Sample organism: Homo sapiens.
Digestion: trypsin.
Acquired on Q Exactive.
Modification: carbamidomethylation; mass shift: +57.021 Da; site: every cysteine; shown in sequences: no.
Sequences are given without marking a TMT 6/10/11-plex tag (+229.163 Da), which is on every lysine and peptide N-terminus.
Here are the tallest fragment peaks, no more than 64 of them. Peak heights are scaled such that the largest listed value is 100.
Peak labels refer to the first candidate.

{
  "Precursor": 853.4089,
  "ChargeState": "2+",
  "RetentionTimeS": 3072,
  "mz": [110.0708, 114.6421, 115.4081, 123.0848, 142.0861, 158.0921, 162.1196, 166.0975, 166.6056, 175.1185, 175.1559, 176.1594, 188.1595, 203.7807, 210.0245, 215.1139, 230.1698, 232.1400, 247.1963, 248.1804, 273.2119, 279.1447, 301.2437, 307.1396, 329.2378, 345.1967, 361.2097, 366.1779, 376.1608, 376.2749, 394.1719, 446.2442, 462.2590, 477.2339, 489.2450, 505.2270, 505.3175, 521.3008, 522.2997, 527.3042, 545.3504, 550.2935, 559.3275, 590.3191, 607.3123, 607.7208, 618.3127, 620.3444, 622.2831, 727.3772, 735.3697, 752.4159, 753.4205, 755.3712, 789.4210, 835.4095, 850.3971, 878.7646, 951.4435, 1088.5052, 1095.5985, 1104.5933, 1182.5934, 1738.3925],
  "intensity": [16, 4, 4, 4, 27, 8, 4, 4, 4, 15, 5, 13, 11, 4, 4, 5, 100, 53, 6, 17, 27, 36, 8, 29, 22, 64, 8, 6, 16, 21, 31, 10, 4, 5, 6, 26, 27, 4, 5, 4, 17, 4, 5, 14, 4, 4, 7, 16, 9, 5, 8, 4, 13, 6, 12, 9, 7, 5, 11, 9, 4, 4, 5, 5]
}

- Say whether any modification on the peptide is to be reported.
  Yes. Mods: deamidation on N1.

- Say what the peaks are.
  y1 +K at 376.2749, y2 +E at 505.3175, y3 +D at 620.3444, y4 +D at 735.3697, y5 +D at 850.3971, y6 +T at 951.4435, y7 +H at 1088.5052, b1 +N[+0.9840] at 345.1967, b2 +C at 505.2270, b3 +I at 618.3127, b4 +H at 755.3712, a2 at 477.2339, a3 at 590.3191, a4 at 727.3772, Imm-H at 110.0708, whole tag at 230.1698

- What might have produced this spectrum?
  N[+0.9840]CIHTDDDEK, 0.99

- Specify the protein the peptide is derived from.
  Sulfide:quinone oxidoreductase, mitochondrial (SQOR, Q9Y6N5), residues 126 to 135.